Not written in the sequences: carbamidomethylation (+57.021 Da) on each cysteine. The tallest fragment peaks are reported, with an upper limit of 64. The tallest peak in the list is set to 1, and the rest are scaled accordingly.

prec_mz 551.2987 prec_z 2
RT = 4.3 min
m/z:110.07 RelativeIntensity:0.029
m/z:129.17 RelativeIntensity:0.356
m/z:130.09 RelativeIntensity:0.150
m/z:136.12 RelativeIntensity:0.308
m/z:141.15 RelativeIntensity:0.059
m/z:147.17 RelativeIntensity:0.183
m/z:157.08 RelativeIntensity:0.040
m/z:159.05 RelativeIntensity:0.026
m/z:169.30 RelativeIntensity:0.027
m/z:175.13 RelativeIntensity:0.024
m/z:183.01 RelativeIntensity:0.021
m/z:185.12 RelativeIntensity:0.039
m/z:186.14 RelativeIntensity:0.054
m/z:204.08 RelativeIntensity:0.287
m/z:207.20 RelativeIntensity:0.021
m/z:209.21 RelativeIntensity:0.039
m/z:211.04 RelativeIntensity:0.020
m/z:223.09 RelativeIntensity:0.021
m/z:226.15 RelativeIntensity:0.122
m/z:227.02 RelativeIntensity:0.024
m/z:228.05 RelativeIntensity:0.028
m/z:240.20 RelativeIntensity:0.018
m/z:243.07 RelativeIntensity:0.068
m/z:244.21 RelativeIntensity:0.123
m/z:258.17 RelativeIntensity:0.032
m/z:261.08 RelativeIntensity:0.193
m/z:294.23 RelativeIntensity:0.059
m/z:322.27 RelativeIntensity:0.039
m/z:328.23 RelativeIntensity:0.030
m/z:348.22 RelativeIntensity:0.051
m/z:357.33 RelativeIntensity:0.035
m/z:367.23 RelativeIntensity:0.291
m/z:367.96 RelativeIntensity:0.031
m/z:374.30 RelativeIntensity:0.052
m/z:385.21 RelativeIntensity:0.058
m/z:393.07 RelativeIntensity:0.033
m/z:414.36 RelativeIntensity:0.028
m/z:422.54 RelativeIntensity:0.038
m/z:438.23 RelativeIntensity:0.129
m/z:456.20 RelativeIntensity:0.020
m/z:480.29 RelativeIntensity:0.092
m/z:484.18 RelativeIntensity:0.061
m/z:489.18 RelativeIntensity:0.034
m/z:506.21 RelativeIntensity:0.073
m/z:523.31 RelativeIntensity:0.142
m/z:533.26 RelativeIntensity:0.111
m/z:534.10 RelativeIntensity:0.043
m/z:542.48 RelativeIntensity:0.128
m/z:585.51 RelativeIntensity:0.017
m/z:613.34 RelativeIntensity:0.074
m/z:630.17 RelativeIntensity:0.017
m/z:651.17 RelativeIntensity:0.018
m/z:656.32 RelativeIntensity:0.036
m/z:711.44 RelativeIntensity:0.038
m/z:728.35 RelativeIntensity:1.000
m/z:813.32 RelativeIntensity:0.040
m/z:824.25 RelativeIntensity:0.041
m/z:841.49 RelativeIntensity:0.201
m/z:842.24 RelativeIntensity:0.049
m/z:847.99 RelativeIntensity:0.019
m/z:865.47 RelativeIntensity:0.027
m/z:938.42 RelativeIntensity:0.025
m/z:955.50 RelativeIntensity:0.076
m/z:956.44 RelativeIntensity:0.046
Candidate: REVVEDINK
Chance of being right: 99%
Other possibilities: n/a
Mass error: +0.2 ppm | Matched intensity: 52% | Cleavages seen: 6 of 8 | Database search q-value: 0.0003 | Order not fixed by the main ion series: R1-V3
Identified fragments: 728.35 is b6+; 129.17 is a1+; 367.23 is b3-H2O+; 841.49 is b7+; 261.08 is y2+; 147.17 is y1+; 542.48 is parent-H2O++; 244.21 is y2-NH3+; 955.50 is b8+; 613.34 is b5+; 484.18 is b4+; 385.21 is b3+; 374.30 is y3+; 956.44 is b8+ iso1; 489.18 is y4+; 258.17 is a2+; 938.42 is b8-NH3+

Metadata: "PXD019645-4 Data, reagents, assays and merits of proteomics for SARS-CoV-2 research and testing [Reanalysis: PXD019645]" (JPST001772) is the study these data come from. Spectral libraries for DIA and PRM assays of viral proteins were also generated. The digestion used trypsin. Note that the instrument was Orbitrap Fusion Lumos. Fragments were measured at unit resolution, so match them within 0.5 m/z.